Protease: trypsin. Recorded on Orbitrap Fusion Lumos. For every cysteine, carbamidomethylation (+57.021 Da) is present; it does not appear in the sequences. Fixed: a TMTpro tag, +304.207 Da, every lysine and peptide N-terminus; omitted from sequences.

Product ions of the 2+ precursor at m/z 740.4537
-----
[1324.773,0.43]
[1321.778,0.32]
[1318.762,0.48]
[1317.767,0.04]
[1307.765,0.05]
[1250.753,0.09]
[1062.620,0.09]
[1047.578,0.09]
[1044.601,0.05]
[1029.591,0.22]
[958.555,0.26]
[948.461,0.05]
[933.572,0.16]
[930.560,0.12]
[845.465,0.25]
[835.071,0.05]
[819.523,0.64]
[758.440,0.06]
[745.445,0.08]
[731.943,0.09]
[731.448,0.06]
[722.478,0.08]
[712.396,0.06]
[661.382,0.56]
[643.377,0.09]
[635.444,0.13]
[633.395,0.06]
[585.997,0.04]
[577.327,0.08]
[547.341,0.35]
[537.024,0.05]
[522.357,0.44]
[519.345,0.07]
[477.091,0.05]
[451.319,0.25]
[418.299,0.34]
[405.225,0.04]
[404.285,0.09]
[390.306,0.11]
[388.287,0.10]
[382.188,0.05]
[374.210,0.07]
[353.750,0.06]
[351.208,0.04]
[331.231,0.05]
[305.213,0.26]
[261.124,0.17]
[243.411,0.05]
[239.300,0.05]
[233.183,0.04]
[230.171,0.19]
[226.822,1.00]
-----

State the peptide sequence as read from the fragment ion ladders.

The precursor at m/z 740.4537, charge 2+, has a neutral mass of 1478.893 Da.

y series read C-terminus first; origin at water plus a proton (19.018):
y1 451.319: +432.301 = K(+304.21)
y2 522.357: +71.038 = A
y3 635.444: +113.087 = L/I
y4 722.478: +87.034 = S
y5 819.523: +97.045 = P
y6 933.572: +114.049 = N
y7 1062.620: +129.048 = E
Gap from the last y ion to MH+: 417.28 = L/I with the terminal +304.21

b series (read from the N-terminus; start 1.007, a proton):
b1 418.299: +417.292 = L/I with the terminal +304.21
b2 547.341: +129.042 = E
b3 661.382: +114.041 = N
b4 758.440: +97.058 = P
b5 845.465: +87.025 = S
b6 958.555: +113.090 = L/I
b7 1029.591: +71.036 = A
From the last b ion up to MH+ less water: 432.30 = K(+304.21)

LENPSIAK is the matched peptide, and its calculated mass is 1478.895 Da. Note that the steps do not separate L from I.

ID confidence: secure
Fragment matches:
305.213 → intact tag
390.306 → a1
418.299 → b1
451.319 → y1
519.345 → a2
522.357 → y2
547.341 → b2
633.395 → a3
635.444 → y3
643.377 → b3-H2O
661.382 → b3
722.478 → y4
731.448 → precursor-H2O++
731.943 → precursor-NH3++
758.440 → b4
819.523 → y5
845.465 → b5
930.560 → a6
933.572 → y6
958.555 → b6
1029.591 → b7
1044.601 → y7-H2O
1062.620 → y7